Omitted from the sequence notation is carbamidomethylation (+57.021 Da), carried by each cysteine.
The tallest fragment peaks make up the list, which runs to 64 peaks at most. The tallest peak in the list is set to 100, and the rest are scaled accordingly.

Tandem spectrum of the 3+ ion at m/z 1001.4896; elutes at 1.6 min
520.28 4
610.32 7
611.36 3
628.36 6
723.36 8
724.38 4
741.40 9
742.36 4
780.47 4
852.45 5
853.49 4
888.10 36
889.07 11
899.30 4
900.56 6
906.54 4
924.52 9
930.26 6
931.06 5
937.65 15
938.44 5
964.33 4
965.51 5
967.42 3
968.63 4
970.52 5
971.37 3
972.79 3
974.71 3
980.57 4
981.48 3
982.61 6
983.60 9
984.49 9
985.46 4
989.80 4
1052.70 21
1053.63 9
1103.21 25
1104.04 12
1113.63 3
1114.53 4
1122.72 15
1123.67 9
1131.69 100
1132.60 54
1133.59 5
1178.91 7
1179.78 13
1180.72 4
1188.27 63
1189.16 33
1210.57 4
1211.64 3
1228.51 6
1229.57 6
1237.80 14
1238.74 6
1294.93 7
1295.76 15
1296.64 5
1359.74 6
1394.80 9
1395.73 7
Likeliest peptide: TLAQDVLGTTQ[Deamidated]VPYGDEVFDFGKPFEK
How sure: 0.95
Formula: C138H204N30O45 | Calculated monoisotopic mass: 3001.4597 Da | Mass error: -4.2 ppm | Matched intensity: 53% | Cleavages seen: 12 of 26 | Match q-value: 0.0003 | Measured neutral mass: 3001.447 Da
Fragment matches: 520.28 -> y4 | 610.32 -> b6-H2O | 628.36 -> b6 | 723.36 -> b7-H2O | 741.40 -> b7 | 742.36 -> b7 isotope | 780.47 -> b8-H2O | 852.45 -> y7 | 888.10 -> y15²⁺ | 937.65 -> y16²⁺ | 967.42 -> y8 | 982.61 -> b10-H2O | 983.60 -> b10-NH3 | 1052.70 -> y18²⁺ | 1103.21 -> y19²⁺ | 1114.53 -> y9 | 1122.72 -> y20-H2O²⁺ | 1131.69 -> y20²⁺ | 1188.27 -> y21²⁺ | 1237.80 -> y22²⁺ | 1394.80 -> y25²⁺

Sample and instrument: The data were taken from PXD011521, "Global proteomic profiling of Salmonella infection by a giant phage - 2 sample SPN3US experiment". The digestion used trypsin. Spectra from LTQ Orbitrap Velos. The fragment scans are low resolution (about ±0.5 m/z).